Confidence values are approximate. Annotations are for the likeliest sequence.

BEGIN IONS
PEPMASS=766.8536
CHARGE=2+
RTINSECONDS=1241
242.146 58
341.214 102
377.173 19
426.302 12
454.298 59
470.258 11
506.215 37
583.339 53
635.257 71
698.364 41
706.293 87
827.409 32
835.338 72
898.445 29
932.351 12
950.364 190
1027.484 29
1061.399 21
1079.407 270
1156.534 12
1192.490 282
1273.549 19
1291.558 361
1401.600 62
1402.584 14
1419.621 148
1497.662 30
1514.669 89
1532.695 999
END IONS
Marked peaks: 242.15 is b2 | 341.21 is b3 | 377.17 is y3 | 426.30 is a4 | 454.30 is b4 | 470.26 is internal-QVLE | 506.22 is y4 | 583.34 is b5 | 635.26 is y5 | 698.36 is b6 | 706.29 is y6 | 827.41 is b7 | 835.34 is y7 | 898.45 is b8 | 932.35 is y8-H2O | 950.36 is y8 | 1027.48 is b9 | 1061.40 is y9-H2O | 1079.41 is y9 | 1156.53 is b10 | 1192.49 is y10 | 1273.55 is y11-H2O | 1291.56 is y11 | 1401.60 is y12-H2O | 1402.58 is y12-NH3 | 1419.62 is y12 | 1532.70 is precursor
Leading candidate: IQVLEDEAEESDR 99%
Mods: none | Chemical formula: C62H101N17O28 | Precursor mass error: -4.9 ppm | Bond coverage: 10 of 12 | Taxon: Periconia digitata | Measured neutral mass: 1531.693 Da | Residues whose order the peaks leave open: S11-R13

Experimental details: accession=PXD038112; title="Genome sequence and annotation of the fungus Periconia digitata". The sample was prepared from Periconia digitata. Conditions of this sample: strain: Y3 (CNCM I-4278); material: mycelium. Protease for the digest: trypsin. The peptides were measured on timsTOF Pro.